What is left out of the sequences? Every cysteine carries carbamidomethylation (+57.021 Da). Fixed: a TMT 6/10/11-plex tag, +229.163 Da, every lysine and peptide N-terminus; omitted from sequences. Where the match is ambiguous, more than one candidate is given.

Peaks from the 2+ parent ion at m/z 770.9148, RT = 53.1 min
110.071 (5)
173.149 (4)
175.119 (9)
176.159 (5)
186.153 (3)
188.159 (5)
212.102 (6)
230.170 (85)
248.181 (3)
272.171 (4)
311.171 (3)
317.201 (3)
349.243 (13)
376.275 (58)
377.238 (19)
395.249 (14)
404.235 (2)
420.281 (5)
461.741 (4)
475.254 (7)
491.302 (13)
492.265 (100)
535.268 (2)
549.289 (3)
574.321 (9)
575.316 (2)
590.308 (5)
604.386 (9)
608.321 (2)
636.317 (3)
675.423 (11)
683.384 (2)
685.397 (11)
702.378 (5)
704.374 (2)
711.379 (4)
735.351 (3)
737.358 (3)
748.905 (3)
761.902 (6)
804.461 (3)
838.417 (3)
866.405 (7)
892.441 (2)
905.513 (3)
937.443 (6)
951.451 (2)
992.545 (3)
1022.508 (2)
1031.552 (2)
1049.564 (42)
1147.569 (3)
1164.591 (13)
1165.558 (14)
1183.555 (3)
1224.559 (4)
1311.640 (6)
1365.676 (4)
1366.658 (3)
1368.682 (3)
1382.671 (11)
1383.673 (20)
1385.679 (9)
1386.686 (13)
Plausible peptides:
  FN[+0.9840]GSTEALDK (prob. 0.99)
PTMs: deamidation on N2 | Formula: C62[13C]8H111N13[15N]2O23 | Precursor error: -2.3 ppm | Bond coverage: 9 of 9
Annotation: 376.275: y1 | 491.302: y2 | 604.386: y3 | 675.423: y4 | 804.461: y5 | 905.513: y6 | 992.545: y7 | 1049.564: y8 | 1164.591: y9 | 377.238: b1 | 492.265: b2 | 549.289: b3 | 636.317: b4 | 737.358: b5 | 866.405: b6 | 937.443: b7 | 1165.558: b9 | 1031.552: y8-H2O | 349.243: a1 | 608.321: a4 | 838.417: a6 | 761.902: precursor-H2O^2+ | 230.170: tag ion

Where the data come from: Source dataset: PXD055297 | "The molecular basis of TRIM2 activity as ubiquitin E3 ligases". The study covers Homo sapiens and Mus musculus. Sample conditions: method: TMT isobaric labelling, high pH reversed-phase fractionation, nanoLC-MS/MS DDA; fraction: fraction 10. Proteolysis: trypsin. The fragments were produced by HCD.